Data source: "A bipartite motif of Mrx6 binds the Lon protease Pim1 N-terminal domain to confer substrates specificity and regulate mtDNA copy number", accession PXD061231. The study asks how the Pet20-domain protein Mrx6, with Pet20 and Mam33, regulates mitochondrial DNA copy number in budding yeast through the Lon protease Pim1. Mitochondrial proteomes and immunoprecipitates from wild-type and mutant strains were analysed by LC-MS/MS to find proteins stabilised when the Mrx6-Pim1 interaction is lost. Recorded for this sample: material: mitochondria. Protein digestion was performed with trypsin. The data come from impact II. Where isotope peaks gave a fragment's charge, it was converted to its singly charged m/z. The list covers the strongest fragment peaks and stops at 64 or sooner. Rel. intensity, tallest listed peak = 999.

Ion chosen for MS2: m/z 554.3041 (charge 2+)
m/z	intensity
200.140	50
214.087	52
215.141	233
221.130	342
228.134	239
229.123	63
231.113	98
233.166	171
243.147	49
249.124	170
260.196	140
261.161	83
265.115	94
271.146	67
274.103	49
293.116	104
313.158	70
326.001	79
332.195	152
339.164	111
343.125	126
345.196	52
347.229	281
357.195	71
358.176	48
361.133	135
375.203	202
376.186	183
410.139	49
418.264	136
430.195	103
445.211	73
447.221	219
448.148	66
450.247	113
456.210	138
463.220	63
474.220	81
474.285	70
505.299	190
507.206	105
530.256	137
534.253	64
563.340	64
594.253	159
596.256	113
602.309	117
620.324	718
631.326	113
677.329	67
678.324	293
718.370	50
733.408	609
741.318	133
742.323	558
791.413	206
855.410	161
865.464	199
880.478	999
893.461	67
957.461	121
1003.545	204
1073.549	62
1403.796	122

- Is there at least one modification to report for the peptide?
  Nope.

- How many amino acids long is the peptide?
  Its length is 10 residues.

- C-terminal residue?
  That is lysine (K).

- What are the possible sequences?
  NLFIDSASLK
Conf.: 99%

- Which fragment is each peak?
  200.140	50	a2
214.087	52	?
215.141	233	?
221.130	342	?
228.134	239	b2
229.123	63	?
231.113	98	?
233.166	171	?
243.147	49	?
249.124	170	?
260.196	140	y2
261.161	83	?
265.115	94	?
271.146	67	?
274.103	49	int. DSA
293.116	104	?
313.158	70	?
326.001	79	?
332.195	152	?
339.164	111	?
343.125	126	?
345.196	52	?
347.229	281	y3
357.195	71	b3-H2O
358.176	48	b3-NH3
361.133	135	int. DSAS
375.203	202	b3
376.186	183	int. FID
410.139	49	?
418.264	136	y4
430.195	103	?
445.211	73	?
447.221	219	?
448.148	66	?
450.247	113	?
456.210	138	?
463.220	63	int. FIDS
474.220	81	?
474.285	70	?
505.299	190	y5
507.206	105	?
530.256	137	?
534.253	64	?
563.340	64	?
594.253	159	?
596.256	113	?
602.309	117	y6-H2O
620.324	718	y6
631.326	113	?
677.329	67	?
678.324	293	?
718.370	50	?
733.408	609	y7
741.318	133	?
742.323	558	?
791.413	206	?
855.410	161	?
865.464	199	?
880.478	999	y8
893.461	67	?
957.461	121	?
1003.545	204	?
1073.549	62	?
1403.796	122	?